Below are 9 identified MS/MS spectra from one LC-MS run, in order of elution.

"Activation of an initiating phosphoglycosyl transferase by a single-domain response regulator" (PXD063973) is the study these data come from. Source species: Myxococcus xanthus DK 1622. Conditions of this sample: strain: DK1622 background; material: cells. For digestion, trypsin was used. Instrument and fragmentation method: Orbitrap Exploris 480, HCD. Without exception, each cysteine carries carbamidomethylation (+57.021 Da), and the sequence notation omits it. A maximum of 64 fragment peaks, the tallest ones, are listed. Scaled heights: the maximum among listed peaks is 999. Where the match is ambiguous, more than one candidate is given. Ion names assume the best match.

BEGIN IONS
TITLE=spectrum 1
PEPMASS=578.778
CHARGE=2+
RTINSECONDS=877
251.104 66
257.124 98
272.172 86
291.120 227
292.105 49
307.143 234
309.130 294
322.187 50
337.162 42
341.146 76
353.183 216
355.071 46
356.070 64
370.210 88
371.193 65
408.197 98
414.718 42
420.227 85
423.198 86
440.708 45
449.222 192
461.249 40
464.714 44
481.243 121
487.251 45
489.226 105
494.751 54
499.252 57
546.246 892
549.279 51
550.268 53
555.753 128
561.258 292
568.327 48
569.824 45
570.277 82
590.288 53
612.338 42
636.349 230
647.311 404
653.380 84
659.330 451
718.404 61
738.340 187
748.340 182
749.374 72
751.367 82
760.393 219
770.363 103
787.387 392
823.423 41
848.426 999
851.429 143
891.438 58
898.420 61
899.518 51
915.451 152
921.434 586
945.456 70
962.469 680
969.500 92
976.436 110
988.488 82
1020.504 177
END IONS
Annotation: b3-H2O at 291.120; b3-NH3 at 292.105; b3 at 309.130; y2 at 322.187; y9²⁺ at 550.268; y5 at 636.349; y6 at 751.367; y7 at 848.426; y8 at 962.469
Candidate: GHNPDSNIFR (high, 99%)
Intensity explained: 26%
Apparently also in the isolation window: ELQQLGGCPR [z=2] - y2 at 272.172; b3 at 371.193; y4 at 489.226; b4 at 499.252; y5 at 546.246; b5 at 612.338; y6 at 659.330; y7 at 787.387; y8 at 915.451

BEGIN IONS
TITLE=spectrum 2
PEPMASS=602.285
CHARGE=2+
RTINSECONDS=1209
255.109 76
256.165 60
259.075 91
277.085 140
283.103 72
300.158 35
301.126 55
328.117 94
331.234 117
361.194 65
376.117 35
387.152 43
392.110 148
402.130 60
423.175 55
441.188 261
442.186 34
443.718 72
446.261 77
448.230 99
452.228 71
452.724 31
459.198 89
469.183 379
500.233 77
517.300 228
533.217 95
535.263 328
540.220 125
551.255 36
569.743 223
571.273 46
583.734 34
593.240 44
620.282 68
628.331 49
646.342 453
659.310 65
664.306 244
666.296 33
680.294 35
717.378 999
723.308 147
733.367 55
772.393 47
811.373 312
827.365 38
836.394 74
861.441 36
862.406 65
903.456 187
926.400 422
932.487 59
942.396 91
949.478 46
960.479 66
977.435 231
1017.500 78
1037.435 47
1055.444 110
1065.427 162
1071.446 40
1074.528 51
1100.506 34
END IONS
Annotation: b4-H2O at 283.103; y3 at 331.234; int AEAD at 387.152; y8-NH3²⁺ at 443.718; y4 at 446.261; y8²⁺ at 452.228; b5-H2O at 469.183; y5 at 517.300; b6-H2O at 540.220; y6-H2O at 628.331; y6 at 646.342; y7 at 717.378; y8 at 903.456; y9 at 960.479; y10 at 1017.500; y11 at 1074.528
Candidate: EGGGWAEADLAK (high, 99%)
Intensity explained: 39%
Apparently also in the isolation window: M[Oxidation]EDFESSWR [z=2] - b2 at 277.085; b3 at 392.110; y3 at 448.230; y4 at 535.263; y5 at 664.306; y6 at 811.373; y7 at 926.400; y8 at 1055.444

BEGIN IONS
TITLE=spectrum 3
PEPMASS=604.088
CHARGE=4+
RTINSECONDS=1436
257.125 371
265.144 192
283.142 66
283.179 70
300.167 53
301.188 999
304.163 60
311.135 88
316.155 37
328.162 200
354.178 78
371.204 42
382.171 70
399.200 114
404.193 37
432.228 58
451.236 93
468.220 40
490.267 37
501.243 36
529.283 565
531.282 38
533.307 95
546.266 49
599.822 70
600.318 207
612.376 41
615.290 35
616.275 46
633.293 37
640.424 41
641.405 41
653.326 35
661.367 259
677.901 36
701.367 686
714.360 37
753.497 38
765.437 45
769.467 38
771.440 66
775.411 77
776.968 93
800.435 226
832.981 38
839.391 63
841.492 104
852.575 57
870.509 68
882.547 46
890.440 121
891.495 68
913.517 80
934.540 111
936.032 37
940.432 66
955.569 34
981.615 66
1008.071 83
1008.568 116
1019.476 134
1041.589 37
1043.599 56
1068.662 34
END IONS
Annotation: b3 at 257.125; int PGK at 283.179; a4 at 300.167; b4-NH3 at 311.135; b4 at 328.162; a5 at 371.204; b5-NH3 at 382.171; b5 at 399.200; int NAAF at 404.193; b6 at 546.266; b7-H2O at 615.290; b7-NH3 at 616.275; b7 at 633.293; b8-H2O at 714.360; y15²⁺ at 776.968; y16-NH3²⁺ at 832.981; y16²⁺ at 841.492; y18²⁺ at 934.540; y19²⁺ at 1008.071; y19²⁺+i at 1008.568; y20²⁺ at 1043.599
Candidate: AANAAFSVEGKQLVTAPMPGKVVK (fairly high, 90%)
Intensity explained: 26%
Apparently also in the isolation window: KGEWSIVLTPTKPVPR [z=3] - b4 at 501.243; b6 at 701.367; b7 at 800.435; b8 at 913.517

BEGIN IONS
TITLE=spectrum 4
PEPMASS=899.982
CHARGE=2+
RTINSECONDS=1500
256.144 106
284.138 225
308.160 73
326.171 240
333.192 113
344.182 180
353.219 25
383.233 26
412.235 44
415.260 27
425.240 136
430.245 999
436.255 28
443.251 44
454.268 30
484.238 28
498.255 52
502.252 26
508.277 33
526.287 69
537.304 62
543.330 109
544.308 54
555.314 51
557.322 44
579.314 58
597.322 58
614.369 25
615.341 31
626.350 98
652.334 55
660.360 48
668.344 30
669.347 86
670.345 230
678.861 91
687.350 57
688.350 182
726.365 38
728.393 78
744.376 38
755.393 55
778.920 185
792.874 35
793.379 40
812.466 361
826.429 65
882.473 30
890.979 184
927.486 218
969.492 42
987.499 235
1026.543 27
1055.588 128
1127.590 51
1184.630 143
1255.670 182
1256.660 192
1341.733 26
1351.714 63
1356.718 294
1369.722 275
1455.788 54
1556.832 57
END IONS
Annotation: int PW-CO at 256.144; int PW at 284.138; b3-H2O at 326.171; y2 at 333.192; b3 at 344.182; y3-H2O at 412.235; b4-H2O at 425.240; y3 at 430.245; b4 at 443.251; b5-H2O at 526.287; y4 at 543.330; b6-H2O at 597.322; y5 at 614.369; b6 at 615.341; y12-NH3²⁺ at 670.345; y12²⁺ at 678.861; b7-H2O at 726.365; y13²⁺ at 728.393; b7 at 744.376; y14²⁺ at 778.920; y7 at 812.466; parent-H2O²⁺ at 890.979; y8 at 927.486; b9-H2O at 969.492; b9 at 987.499; y9 at 1055.588; y10 at 1184.630; y11 at 1255.670; a13 at 1341.733; b13-H2O at 1351.714; y12 at 1356.718; b13 at 1369.722; y13 at 1455.788; y14 at 1556.832
Candidate: EITVTAEKDPTALPWK (high, 99%)
Intensity explained: 76%

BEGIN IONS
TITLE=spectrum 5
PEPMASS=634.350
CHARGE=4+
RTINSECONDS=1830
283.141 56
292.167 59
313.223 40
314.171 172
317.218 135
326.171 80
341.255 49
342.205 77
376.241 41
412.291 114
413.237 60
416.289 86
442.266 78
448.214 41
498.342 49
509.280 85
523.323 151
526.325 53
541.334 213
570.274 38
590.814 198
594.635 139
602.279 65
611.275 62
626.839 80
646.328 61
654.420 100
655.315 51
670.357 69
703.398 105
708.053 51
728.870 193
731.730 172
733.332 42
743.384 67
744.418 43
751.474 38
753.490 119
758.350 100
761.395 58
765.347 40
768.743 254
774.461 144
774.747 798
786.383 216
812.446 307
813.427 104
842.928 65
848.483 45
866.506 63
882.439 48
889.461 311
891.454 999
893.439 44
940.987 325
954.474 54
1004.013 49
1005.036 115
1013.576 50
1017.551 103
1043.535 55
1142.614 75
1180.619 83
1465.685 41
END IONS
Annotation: int YK at 292.167; int ALK at 313.223; int LEA at 314.171; y3 at 317.218; int PLD at 326.171; int LKV at 341.255; b3 at 342.205; int ALKV at 412.291; b4 at 413.237; y4 at 416.289; int EALK at 442.266; y10²⁺ at 509.280; b5 at 526.325; y11²⁺ at 590.814; y16³⁺ at 594.635; int PLDFE at 602.279; y12-H2O²⁺ at 646.328; b6 at 654.420; y18³⁺ at 670.357; y7 at 703.398; y19³⁺ at 708.053; y13²⁺ at 728.870; y20³⁺ at 731.730; b7 at 753.490; int PLDFEY at 765.347; y21³⁺ at 774.747; y14²⁺ at 786.383; y22³⁺ at 812.446; y15²⁺ at 842.928; y16-H2O²⁺ at 882.439; y9 at 889.461; y16²⁺ at 891.454; y17²⁺ at 940.987; y18²⁺ at 1005.036; y10 at 1017.551; y11 at 1180.619
Candidate: VLEALKVPLDFEYKDAGTEVVAK (high, 99%)
Intensity explained: 73%
Apparently also in the isolation window: FHLYTVPGQVFYDASR [z=3] - y4 at 448.214; y5 at 611.275; y6 at 758.350; b6 at 761.395; b9 at 1043.535

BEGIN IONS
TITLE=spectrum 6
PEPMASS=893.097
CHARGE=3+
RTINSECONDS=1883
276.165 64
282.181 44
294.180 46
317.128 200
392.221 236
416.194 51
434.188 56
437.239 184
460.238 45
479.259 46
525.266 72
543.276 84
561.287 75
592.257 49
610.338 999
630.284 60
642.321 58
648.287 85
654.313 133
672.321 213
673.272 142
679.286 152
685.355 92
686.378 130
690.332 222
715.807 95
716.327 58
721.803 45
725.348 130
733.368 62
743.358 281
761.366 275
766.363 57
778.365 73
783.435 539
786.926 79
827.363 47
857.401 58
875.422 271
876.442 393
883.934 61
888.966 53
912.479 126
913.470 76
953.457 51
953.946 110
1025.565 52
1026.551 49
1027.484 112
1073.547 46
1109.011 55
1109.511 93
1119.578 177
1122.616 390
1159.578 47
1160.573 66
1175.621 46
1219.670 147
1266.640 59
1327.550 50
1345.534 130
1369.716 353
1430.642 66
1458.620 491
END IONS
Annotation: y2 at 276.165; int PAL at 282.181; y7²⁺ at 392.221; int PPLE at 437.239; y11²⁺ at 610.338; b12²⁺ at 673.272; y6 at 686.378; y7 at 783.435; y8 at 912.479; y9 at 1025.565; y10 at 1122.616; y11 at 1219.670; b12 at 1345.534; b13 at 1458.620
Candidate: MGPVESFSHEEDLPPLEPPALETR (fairly high, 90%)
Intensity explained: 41%

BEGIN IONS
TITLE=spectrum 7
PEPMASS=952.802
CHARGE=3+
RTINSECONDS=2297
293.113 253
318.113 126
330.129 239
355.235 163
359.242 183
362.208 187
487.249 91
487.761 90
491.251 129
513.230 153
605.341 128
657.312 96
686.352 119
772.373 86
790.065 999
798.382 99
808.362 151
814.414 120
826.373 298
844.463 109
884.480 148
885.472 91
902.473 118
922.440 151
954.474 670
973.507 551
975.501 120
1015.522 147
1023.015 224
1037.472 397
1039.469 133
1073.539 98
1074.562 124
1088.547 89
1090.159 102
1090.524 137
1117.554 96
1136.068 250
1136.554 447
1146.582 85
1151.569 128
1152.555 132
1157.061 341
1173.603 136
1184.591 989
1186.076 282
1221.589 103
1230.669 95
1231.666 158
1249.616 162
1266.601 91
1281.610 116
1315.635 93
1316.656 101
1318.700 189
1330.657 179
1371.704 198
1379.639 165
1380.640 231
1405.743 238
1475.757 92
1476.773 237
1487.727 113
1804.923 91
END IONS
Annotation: b3 at 355.235; y3 at 359.242; y5 at 605.341; b9 at 884.480; y8 at 922.440; b10 at 1015.522; y9 at 1037.472; y10 at 1136.554; y24²⁺ at 1315.635; y12 at 1379.639; y12+i at 1380.640
Candidate: LIQAQSTAAMLTTFNEVDMGEVM[Oxidation]ALR (fairly high, 85%)
Intensity explained: 18%

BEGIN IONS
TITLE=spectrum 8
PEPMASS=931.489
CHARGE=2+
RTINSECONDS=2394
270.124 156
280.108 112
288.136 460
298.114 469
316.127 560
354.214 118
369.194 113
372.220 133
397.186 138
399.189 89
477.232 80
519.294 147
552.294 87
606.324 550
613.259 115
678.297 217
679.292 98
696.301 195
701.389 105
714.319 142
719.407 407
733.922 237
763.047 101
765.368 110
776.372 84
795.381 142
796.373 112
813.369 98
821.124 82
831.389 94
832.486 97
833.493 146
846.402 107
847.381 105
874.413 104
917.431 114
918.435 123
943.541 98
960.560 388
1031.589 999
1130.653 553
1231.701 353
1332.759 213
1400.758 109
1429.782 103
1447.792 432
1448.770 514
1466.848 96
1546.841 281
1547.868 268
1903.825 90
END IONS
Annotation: a2 at 288.136; b2-H2O at 298.114; b2 at 316.127; y3-H2O at 354.214; y3 at 372.220; b3-H2O at 397.186; y4 at 519.294; y5 at 606.324; b5-H2O at 613.259; y6-H2O at 701.389; b6-H2O at 714.319; y6 at 719.407; b7-H2O at 813.369; b7 at 831.389; y7 at 832.486; y8-NH3 at 943.541; y8 at 960.560; y9 at 1031.589; y10 at 1130.653; y11 at 1231.701; y12 at 1332.759; y13-H2O at 1429.782; y13 at 1447.792; y14 at 1546.841
Candidate: EWVDTTVAQILSFQPK (high, 99%)
Intensity explained: 65%

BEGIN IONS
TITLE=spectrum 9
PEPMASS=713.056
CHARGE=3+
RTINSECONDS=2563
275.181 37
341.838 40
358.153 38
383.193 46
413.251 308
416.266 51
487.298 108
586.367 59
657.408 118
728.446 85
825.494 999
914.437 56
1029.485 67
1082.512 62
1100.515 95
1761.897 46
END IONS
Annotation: b4-H2O at 383.193; y9²⁺ at 413.251; y4 at 416.266; y5 at 487.298; y6 at 586.367; y7 at 657.408; y8 at 728.446; y9 at 825.494; b9 at 914.437; b10 at 1029.485; b11-H2O at 1082.512; b11 at 1100.515
Candidate: ADLTVEADVDALVPAAVAALGR (fairly high, 90%)
Intensity explained: 93%